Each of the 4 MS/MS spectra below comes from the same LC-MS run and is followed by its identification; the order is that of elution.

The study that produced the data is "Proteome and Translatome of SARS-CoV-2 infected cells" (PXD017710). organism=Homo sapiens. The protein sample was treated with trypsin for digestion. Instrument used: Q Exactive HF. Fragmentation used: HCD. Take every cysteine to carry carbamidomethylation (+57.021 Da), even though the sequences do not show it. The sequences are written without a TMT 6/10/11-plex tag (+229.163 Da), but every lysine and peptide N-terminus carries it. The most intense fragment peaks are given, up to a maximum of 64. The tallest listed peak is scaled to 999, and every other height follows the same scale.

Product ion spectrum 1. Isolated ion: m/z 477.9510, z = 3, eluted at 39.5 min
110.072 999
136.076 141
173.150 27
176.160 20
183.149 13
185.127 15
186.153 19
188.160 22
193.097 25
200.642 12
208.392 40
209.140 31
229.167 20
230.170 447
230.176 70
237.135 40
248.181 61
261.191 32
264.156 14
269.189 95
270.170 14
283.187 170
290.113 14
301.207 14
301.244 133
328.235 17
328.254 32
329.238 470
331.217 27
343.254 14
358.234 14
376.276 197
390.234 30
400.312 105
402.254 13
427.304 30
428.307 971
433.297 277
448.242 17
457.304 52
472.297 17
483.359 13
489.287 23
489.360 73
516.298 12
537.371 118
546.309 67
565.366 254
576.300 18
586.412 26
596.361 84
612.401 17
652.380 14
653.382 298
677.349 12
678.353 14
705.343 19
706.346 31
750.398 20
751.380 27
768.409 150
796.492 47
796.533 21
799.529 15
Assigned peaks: 376.276 -> y1 +K, 433.297 -> y2 +G, 596.361 -> y3 +Y, 653.382 -> y4 +G, 768.409 -> y5 +N[Deamidated], 329.238 -> b1 +V, 428.307 -> b2 +V, 565.366 -> b3 +H, 283.187 -> b3++, 390.234 -> b5++ +VN[Deamidated], 751.380 -> y5-NH3, 301.244 -> a1, 400.312 -> a2, 537.371 -> a3, 209.140 -> int. VH-CO, 237.135 -> int. VH, 110.072 -> imm. H, 136.076 -> imm. Y, 230.170 -> intact tag
Assignment: VVHVN[Deamidated]GYGK - 99%
Bonds covered: 8 of 8; Residues whose order the peaks leave open: none

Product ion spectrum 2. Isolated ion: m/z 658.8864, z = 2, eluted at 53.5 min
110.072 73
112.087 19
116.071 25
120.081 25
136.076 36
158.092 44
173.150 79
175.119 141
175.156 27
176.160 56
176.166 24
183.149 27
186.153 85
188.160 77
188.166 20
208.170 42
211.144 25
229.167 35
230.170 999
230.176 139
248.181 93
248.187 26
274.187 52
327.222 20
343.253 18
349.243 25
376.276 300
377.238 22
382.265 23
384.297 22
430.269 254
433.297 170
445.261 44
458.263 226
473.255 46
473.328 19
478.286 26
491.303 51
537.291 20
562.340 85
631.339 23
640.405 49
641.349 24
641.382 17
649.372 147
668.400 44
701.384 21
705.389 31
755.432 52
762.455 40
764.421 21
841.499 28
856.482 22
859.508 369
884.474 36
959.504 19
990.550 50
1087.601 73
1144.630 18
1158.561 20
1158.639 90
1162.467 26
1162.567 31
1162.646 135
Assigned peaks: 376.276 -> y1 +K, 433.297 -> y2 +G, 562.340 -> y3 +E, 649.372 -> y4 +S, 762.455 -> y5 +L, 859.508 -> y6 +P, 990.550 -> y7 +M, 327.222 -> b1 +P, 458.263 -> b2 +M, 668.400 -> b4 +PL, 755.432 -> b5 +S, 884.474 -> b6 +E, 841.499 -> y6-H2O, 430.269 -> a2, 640.405 -> a4, 856.482 -> a6, 230.170 -> intact tag
Assignment: PMPLSEGK - 99%
Bonds covered: 7 of 7; Residues whose order the peaks leave open: none

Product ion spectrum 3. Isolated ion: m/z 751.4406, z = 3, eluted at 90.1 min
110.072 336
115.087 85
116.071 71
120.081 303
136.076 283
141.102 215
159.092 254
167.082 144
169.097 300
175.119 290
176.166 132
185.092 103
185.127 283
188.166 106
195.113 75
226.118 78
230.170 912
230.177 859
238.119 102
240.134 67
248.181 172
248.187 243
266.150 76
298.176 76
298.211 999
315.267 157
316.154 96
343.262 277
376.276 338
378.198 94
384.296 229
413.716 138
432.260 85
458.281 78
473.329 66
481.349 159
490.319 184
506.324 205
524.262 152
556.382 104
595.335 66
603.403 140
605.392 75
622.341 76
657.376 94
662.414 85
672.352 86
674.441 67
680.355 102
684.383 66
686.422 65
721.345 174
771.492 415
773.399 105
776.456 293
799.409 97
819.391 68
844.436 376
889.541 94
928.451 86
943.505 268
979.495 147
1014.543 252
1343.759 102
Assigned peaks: 376.276 -> y1 +K, 490.319 -> y2 +N, 603.403 -> y3 +L, 674.441 -> y4 +A, 771.492 -> y5 +P, 672.352 -> b4, 773.399 -> b5 +T, 844.436 -> b6 +A, 943.505 -> b7 +V, 1014.543 -> b8 +A, 230.170 -> intact tag
Assignment: QGQETAVAPSLVAPALNK - 99%
Bonds covered: 10 of 17; Residues whose order the peaks leave open: Q1-E4, P9-A13

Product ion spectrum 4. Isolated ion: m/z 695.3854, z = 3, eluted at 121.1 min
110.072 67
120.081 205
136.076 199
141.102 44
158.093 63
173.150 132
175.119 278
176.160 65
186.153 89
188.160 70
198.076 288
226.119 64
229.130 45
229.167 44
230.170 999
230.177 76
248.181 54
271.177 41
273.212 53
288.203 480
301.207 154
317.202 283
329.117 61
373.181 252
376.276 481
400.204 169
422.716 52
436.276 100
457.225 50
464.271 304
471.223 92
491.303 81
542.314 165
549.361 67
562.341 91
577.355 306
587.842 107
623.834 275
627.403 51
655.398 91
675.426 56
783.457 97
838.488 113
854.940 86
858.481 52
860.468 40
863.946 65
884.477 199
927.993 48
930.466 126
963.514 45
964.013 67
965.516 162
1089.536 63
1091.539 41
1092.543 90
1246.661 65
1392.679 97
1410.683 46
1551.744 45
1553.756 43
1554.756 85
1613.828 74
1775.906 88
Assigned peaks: 376.276 -> y1 +K, 491.303 -> y2 +D, 562.341 -> y3 +A, 675.426 -> y4 +L, 838.488 -> y5 +Y, 1089.536 -> y7 +ND[Cation:Na], 884.477 -> y14++, 317.202 -> b1 +S, 542.314 -> b4 +PAG, 655.398 -> b5 +L, 783.457 -> b6 +Q, 1246.661 -> b10, 627.403 -> a5, 226.119 -> int. PAG, 136.076 -> imm. Y, 230.170 -> intact tag
Assignment: SPAGLQVLNDYLADK plus a sodium ion in place of a proton (+21.982 Da), site not determined - 90%